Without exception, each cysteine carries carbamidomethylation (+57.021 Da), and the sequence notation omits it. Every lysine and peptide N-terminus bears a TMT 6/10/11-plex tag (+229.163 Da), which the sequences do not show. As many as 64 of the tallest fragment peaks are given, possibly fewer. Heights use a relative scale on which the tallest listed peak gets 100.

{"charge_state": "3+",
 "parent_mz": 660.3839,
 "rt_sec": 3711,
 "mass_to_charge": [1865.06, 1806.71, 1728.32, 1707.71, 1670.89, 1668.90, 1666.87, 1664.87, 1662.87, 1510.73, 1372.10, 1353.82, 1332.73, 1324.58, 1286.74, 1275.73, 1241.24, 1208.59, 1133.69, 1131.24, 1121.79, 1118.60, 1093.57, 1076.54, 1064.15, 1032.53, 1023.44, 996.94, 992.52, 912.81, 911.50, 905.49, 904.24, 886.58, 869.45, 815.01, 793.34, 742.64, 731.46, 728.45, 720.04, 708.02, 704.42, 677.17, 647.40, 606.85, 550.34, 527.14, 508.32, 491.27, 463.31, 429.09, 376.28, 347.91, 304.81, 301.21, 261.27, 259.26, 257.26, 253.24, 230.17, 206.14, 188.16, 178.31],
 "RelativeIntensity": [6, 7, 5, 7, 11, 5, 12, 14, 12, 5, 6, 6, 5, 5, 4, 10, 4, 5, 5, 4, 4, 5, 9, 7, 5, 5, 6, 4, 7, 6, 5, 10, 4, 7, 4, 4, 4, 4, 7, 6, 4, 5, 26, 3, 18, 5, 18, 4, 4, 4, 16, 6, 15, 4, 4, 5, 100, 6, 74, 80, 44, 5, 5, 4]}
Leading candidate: AKLDTSSNGPSSK (confidence 99%)
Formula: C76[13C]12H150N19[15N]3O28
Calculated monoisotopic mass: 1978.1304 Da
Cleavages seen: 10 of 12
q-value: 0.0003
Organism: Mytilus galloprovincialis
Order not fixed by the main ion series: K2-L3, S7-N8
Peak annotations: cleaved tag = 230.17, b1 = 301.21, y1 = 376.28, y2 = 463.31, y3 = 550.34, y4 = 647.40, y5 = 704.42, b4 = 886.58, y7 = 905.49, y8 = 992.52, y9-NH3 = 1076.54, y9 = 1093.57, y10 = 1208.59, b8 = 1275.73

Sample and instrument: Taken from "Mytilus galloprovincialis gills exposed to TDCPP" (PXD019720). Sample organism: Mytilus galloprovincialis. Experimental condition: run type: fraction series; material: gills; mixed conditions: control, solvent control (acetone) and TDCPP 10 µg/L at 7 and 28 days; extract: high pH reversed-phase peptide fraction; fraction: fraction 6. Enzyme: trypsin. The experiment used LTQ Orbitrap Elite as its mass spectrometer.